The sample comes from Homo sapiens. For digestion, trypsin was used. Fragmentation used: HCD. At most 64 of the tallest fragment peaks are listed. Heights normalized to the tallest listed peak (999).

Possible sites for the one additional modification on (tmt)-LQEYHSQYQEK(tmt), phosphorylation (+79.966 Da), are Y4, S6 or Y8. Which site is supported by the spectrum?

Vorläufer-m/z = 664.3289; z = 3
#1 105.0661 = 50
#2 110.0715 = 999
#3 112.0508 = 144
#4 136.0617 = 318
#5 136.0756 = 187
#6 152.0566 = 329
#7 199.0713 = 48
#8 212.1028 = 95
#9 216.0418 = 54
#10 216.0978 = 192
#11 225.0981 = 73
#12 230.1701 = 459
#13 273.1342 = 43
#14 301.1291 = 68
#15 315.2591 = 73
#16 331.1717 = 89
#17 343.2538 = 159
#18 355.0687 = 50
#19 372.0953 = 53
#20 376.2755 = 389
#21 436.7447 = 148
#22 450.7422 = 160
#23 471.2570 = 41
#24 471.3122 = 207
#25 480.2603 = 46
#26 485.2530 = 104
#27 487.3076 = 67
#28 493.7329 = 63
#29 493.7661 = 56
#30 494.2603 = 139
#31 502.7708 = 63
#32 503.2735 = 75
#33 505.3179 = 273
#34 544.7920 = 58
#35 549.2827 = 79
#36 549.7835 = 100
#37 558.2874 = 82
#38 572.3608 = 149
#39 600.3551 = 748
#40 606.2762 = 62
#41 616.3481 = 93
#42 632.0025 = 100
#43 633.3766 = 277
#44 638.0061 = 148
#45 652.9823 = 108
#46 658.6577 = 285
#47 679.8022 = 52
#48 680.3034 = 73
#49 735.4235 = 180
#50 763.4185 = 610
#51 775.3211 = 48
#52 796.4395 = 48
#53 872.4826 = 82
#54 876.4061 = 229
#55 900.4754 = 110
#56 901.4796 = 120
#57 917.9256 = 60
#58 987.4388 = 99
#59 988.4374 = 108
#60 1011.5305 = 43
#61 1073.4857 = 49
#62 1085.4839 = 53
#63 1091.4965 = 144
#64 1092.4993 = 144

The modification sits at Y8, so the peptide is (tmt)-LQEYHSQY(ph)QEK(tmt). Evidence: b6^2 at 494.2603, b7^2 at 558.2874 and y4 at 876.4061. Fits Y8. Does not fit S6. A fit to b5^2 at 450.7422, b4 at 763.4185 and y4 at 876.4061 is obtained with Y8 and not with Y4.

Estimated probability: 0.99
Assigned peaks:
* 110.0715 = immonium H
* 600.3551 = b3
* 763.4185 = b4
* 230.1701 = intact tag
* 376.2755 = y1
* 658.6577 = p-17^3
* 633.3766 = y3
* 505.3179 = y2
* 876.4061 = y4
* 471.3122 = b2
* 216.0978 = SQ internal
* 136.0756 = immonium Y
* 735.4235 = a4
* 450.7422 = b5^2
* 343.2538 = b1
* 572.3608 = a3
* 1092.4993 = y6 M+1
* 1091.4965 = y6
* 494.2603 = b6^2
* 901.4796 = b5 M+1
* 900.4754 = b5
* 988.4374 = y5-17 M+1
* 485.2530 = b6-18^2
* 549.7835 = b7-18^2 M+1
* 987.4388 = y5-17
* 616.3481 = y3-17
* 558.2874 = b7^2
* 872.4826 = a5
* 549.2827 = b7-18^2
* 680.3034 = b8^2 M+1
* 315.2591 = a1
* 225.0981 = HS internal
* 301.1291 = YH internal
* 487.3076 = y2-18
* 493.7329 = y5-18^2
* 216.0418 = immonium Y(ph)
* 372.0953 = QY(ph) internal
* 679.8022 = b8^2
* 1073.4857 = y6-18
* 273.1342 = YH-28 internal